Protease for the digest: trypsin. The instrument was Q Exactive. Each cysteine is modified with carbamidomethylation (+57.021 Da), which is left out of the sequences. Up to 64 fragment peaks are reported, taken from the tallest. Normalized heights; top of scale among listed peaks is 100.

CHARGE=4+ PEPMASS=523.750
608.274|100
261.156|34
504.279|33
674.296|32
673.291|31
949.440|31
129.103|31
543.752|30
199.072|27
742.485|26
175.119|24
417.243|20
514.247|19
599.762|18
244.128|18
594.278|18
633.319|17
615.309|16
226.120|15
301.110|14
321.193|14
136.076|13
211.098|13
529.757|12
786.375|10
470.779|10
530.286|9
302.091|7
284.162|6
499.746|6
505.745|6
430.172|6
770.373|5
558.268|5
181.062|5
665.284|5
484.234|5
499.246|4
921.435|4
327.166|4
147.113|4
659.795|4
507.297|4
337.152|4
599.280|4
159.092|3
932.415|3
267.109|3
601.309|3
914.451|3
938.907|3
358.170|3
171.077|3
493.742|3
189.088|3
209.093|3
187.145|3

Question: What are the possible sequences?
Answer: TREGNDLYHEMIESGVNK
Conf.: near certain

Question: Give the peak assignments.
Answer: 147.113 (y1); 261.156 (y2); 417.243 (y4); 504.279 (y5); 633.319 (y6); 558.268 (b5); 673.291 (b6); 337.152 (b6++); 786.375 (b7); 949.440 (b8); 543.752 (b9++); 608.274 (b10++); 129.103 (y1-H2O); 244.128 (y2-NH3); 615.309 (y6-H2O); 932.415 (b8-NH3); 599.762 (b10-NH3++); 665.284 (b11-NH3++); 267.109 (int HE); 358.170 (int SGVN); 430.172 (int YHE); 136.076 (imm(Y))

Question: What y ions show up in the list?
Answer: y1, y2, y4, y5 and y6.